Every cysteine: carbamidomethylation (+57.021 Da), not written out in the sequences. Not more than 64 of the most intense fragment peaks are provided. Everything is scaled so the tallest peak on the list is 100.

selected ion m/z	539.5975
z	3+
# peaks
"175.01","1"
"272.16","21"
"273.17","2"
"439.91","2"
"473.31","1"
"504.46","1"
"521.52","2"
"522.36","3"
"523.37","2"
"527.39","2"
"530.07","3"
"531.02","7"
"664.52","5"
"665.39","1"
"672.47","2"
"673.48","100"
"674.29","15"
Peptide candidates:
1) [Delta:H(2)C(2)]-HLQTGENHTSVDPR - 35%
2) something unlisted - 65%
Matched peaks:
  272.16 y2
  673.48 b12^2

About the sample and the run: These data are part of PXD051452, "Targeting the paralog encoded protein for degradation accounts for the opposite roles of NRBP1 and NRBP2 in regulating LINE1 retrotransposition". This one is from Homo sapiens. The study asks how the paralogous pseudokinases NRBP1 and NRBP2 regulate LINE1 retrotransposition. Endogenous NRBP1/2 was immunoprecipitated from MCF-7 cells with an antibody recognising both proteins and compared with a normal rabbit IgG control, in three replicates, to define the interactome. The sample: strain: MCF-7; material: cells; extract: immunoprecipitate, in-gel trypsin digest. Peptides were generated by digestion with trypsin. Fragment masses are of low resolution, good to about 0.5 m/z.